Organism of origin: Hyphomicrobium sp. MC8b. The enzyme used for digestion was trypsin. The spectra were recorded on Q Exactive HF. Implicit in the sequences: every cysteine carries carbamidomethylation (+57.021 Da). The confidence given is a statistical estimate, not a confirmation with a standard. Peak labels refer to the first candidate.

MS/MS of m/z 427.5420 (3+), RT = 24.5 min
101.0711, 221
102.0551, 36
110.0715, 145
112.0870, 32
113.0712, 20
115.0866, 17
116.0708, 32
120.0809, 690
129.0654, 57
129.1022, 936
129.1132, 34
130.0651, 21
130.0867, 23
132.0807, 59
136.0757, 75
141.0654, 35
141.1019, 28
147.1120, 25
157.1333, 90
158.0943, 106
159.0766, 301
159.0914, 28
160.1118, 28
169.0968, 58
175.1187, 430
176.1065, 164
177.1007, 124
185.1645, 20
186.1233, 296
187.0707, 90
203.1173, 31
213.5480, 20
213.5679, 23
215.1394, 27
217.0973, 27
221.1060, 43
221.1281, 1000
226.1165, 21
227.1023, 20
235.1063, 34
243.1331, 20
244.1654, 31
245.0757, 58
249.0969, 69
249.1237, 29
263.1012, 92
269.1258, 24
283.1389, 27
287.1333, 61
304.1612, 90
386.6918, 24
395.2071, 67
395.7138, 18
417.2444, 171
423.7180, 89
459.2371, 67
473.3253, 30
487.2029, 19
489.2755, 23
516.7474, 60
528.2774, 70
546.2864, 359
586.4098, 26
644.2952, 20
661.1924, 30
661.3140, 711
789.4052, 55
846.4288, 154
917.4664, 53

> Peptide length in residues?
It has 11 residues.

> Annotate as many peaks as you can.
ion	m/z
E immonium	102.0551
R-NH3 immonium	112.0870
F immonium	120.0809
R immonium	129.1132
y1-NH3	158.0943
y1	175.1187
a2	221.1281
b2	249.1237
y2-NH3	287.1333
y2	304.1612
y3	417.2444
y8++	459.2371
y9++	516.7474
y4-H2O	528.2774
y4	546.2864
y8	917.4664

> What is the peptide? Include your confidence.
1) TFDDGKAEIER	99%

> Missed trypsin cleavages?
1, located after K6.

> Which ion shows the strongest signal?
The peak at m/z 221.1281 is assigned to a2, which represents the first 2 residues (TF), charge 1+, minus CO.

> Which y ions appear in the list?
y1, y2, y3, y4, y8 and y9.